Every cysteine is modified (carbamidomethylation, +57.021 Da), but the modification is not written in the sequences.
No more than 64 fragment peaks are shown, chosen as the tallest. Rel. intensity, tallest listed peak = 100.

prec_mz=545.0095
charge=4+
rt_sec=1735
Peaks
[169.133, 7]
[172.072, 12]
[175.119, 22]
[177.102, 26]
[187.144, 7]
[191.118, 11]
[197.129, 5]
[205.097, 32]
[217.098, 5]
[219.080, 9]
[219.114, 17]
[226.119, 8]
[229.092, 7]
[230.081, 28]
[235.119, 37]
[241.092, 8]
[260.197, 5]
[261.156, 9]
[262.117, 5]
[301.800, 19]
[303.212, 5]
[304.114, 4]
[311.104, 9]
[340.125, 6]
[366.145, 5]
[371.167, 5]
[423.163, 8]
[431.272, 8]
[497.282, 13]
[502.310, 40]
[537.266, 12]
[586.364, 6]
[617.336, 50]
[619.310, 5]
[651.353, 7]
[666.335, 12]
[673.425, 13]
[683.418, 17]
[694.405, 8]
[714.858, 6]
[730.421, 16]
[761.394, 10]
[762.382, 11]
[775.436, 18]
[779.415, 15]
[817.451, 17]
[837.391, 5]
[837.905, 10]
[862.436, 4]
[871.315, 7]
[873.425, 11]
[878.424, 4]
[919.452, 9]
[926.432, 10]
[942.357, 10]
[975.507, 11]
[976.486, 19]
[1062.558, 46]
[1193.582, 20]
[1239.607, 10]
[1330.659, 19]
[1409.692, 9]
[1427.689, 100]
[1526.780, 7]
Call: FGGGNAM[+15.9949]VPHMSGTSLDAQKR (98%)
Modified residues: oxidation on M7
Monoisotopic mass: 2176.0154 Da
Mass error: -3.0 ppm
Explained intensity: 56%
Cleavages seen: 15 of 20
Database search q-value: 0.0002
Protein match: Formate dehydrogenase (SMACR_02657, A0A8S9A2M9)
Residues: 376-396
Species: Sordaria macrospora
Measured neutral mass: 2176.009 Da
Peptide ends: one end was not made by the enzyme
Residues the ladder does not order: F1-G2, G4-M7, G13-T14
Peak assignments: y1 175.119 | y2 303.212 | y3 431.272 | y4 502.310 | y5 617.336 | y6 730.421 | y7 817.451 | y9 975.507 | y10 1062.558 | y11 1193.582 | y12 1330.659 | y13 1427.689 | y14 1526.780 | b2 205.097 | b3 262.117 | y13-H2O 1409.692 | a2 177.102 | VP-CO internal 169.133 | GN internal 172.072 | VP internal 197.129 | AM[+15.9949] internal 219.080 | GGN internal 229.092 | PH internal 235.119

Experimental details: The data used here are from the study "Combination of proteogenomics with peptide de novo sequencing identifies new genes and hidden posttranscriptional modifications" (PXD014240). This one is from Sordaria macrospora. The sample: strain: R19027 (wild type); genotype: wild type; genome: PRJNA391581; material: mycelium; time: 7 days; medium: BMM liquid medium; method: trypsin digestion, pH 8. Digestion of the proteins employed trypsin.